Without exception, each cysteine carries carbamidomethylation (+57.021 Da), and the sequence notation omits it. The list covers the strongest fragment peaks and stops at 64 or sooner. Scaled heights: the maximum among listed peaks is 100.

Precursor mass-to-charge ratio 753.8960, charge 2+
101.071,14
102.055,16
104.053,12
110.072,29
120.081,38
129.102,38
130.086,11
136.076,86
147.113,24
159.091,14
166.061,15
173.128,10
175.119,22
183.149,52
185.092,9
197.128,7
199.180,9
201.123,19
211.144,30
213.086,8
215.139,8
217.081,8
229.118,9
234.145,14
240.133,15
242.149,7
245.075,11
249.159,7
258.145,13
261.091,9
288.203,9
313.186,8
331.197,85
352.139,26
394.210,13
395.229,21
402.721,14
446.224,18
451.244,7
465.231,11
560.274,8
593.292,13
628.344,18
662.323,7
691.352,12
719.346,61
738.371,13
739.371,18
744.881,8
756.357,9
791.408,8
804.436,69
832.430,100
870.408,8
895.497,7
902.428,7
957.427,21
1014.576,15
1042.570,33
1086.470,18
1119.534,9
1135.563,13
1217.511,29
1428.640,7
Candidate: (+27.99)-HWLFGHALEIQK
Probability: 0.80
Observed mass: 1505.777 Da
Fragment annotation: y1 = 147.113 | y8 = 895.497 | y9 = 1042.570 | b1 = 166.061 | b2 = 352.139 | b3 = 465.231 | b9 = 1119.534 | b9(2+) = 560.274 | y1-18 = 129.102 | y1-17 = 130.086 | y2-17 = 258.145 | p-18(2+) = 744.881 | immonium Q = 101.071 | immonium E = 102.055 | immonium H = 110.072 | immonium F = 120.081 | immonium W = 159.091

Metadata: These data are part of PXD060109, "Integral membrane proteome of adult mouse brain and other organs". The sample was taken from Mus musculus. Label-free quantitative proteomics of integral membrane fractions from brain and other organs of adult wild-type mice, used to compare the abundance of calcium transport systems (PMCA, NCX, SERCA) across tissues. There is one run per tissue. The sample: genotype: wild type; material: lung; extract: integral membrane fraction (carbonate-extracted); time: adult. Cleaved with trypsin.